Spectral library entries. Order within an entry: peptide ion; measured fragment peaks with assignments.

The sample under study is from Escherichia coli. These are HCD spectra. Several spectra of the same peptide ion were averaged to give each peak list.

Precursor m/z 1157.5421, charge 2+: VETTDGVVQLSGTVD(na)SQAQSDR
112.087 = 0.07 "R-NH3 immonium"
116.071 = 0.05
128.617 = 0.10
128.672 = 0.10
128.728 = 0.07
157.108 = 0.04 "y1-H2O"
158.092 = 0.07 "y1-NH3"
171.114 = 0.05
175.119 = 1.00 "y1"
228.135 = 0.04 "int. VQ"
229.118 = 0.16 "b2"
244.165 = 0.12
273.121 = 0.06 "y2-NH3"
284.196 = 0.15
290.146 = 0.08 "y2"
360.154 = 0.06 "y3-NH3"
375.152 = 0.04 "int. TTDG"
377.180 = 0.06 "y3"
383.266 = 0.12
488.212 = 0.04 "y4-NH3"
505.237 = 0.05 "y4"
568.219 = 0.19
576.274 = 0.10 "y5"
585.254 = 0.06 "b6-H2O"
603.266 = 0.06 "b6"
684.325 = 0.04 "b7-H2O"
696.320 = 0.04
702.340 = 0.05
704.334 = 0.04 "y6"
773.360 = 0.05 "y7-H2O"
791.364 = 0.80 "y7"
795.389 = 0.05
863.424 = 0.04
869.928 = 0.04
875.930 = 0.06 "y17-H2O^2"
876.422 = 0.08 "y17-NH3^2"
884.925 = 0.83 "y17^2"
933.951 = 0.04
942.448 = 0.04 "y18^2"
978.485 = 0.14
992.961 = 0.04 "y19^2"
1021.981 = 0.04
1043.491 = 0.12 "y20^2"
1093.534 = 0.10
1127.043 = 0.04
1135.536 = 0.14
1139.542 = 0.05
1140.546 = 0.05
1142.560 = 0.04
1148.532 = 0.14 "precursor-H2O^2"
1149.037 = 0.25 "precursor-NH3^2"
1168.495 = 0.04 "y11-NH3"
1212.504 = 0.04
1255.524 = 0.08 "y12-NH3"
1368.639 = 0.06
1369.619 = 0.04
1426.739 = 0.04
1451.743 = 0.06
1479.693 = 0.06
1496.682 = 0.05
1523.725 = 0.36 "b15"
1595.729 = 0.08 "y15-NH3"
1612.753 = 0.04 "y15"
1746.872 = 0.05
Match confidence: 0.99

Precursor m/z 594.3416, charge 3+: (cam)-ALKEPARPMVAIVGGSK
101.071 = 0.34 "a1"
110.072 = 0.07
116.071 = 0.07
120.081 = 0.04
129.102 = 0.49 "y1-H2O"
130.087 = 0.10 "y1-NH3"
133.043 = 0.17
143.081 = 0.10
143.118 = 0.07
147.113 = 0.17 "y1"
161.092 = 0.09
169.133 = 0.05
171.076 = 0.07
171.149 = 0.26
175.119 = 0.07
188.103 = 0.05
189.087 = 0.10
198.087 = 0.05
199.144 = 0.11
204.135 = 0.07
214.155 = 1.00 "a2"
216.098 = 0.09
234.145 = 0.09 "y2"
240.134 = 0.05
242.150 = 0.16 "b2"
291.167 = 0.05 "y3"
319.161 = 0.05
331.108 = 0.06
348.189 = 0.16 "y4"
355.070 = 0.12
356.071 = 0.14
412.244 = 0.06 "b7^2"
445.711 = 0.07
447.256 = 0.10 "y5"
453.227 = 0.05
485.769 = 0.06
499.286 = 0.09 "b4"
500.225 = 0.05
513.960 = 0.05 "y15^3"
529.299 = 0.07
530.302 = 0.14
531.305 = 0.14
582.265 = 0.12
611.344 = 0.08 "b11^2"
641.869 = 0.81 "y13^2"
657.361 = 0.05
658.362 = 0.17
659.363 = 0.22
667.881 = 0.06 "b12^2"
681.339 = 0.06
697.384 = 0.10 "y14-H2O^2"
706.390 = 0.47 "y14^2"
738.360 = 0.27
761.432 = 0.06 "y15-H2O^2"
761.924 = 0.05 "y15-NH3^2"
770.437 = 0.94 "y15^2"
826.979 = 0.14 "y16^2"
839.407 = 0.27
874.500 = 0.06
958.545 = 0.08 "y10"
987.539 = 0.07
988.537 = 0.16
999.440 = 0.19
1093.607 = 0.05
Match confidence: 0.99